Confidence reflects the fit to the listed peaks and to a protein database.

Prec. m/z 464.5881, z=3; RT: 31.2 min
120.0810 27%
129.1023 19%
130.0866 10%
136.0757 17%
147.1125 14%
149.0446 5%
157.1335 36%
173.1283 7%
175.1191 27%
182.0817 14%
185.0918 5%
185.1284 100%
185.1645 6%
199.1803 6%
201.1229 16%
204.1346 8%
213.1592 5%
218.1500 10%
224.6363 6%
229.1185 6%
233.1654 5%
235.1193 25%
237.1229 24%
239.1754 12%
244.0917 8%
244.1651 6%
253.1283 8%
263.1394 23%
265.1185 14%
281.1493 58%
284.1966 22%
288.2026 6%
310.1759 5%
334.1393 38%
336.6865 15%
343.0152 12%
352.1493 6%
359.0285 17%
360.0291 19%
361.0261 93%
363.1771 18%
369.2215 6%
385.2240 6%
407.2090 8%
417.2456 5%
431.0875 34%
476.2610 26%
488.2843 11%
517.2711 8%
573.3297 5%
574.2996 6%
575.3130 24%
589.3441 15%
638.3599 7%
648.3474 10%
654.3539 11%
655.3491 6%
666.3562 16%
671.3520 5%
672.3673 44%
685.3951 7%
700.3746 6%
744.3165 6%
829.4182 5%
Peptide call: PHQIIMPSAIER (near certain)
Intensity explained: 21%
Bond coverage: 9 of 11
Order not shown by the fragments: P1-H2, I10-E11
Fragment annotation: 175.12: y1 | 235.12: b2 | 336.69: y6(2+) | 363.18: b3 | 417.25: y3 | 476.26: b4 | 488.28: y4 | 575.31: y5 | 589.34: b5 | 654.35: y6-H2O | 672.37: y6

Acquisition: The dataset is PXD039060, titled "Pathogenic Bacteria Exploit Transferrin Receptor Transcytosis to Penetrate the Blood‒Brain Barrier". Source species: Homo sapiens. The digestion used trypsin. Setup: Q Exactive HF, HCD.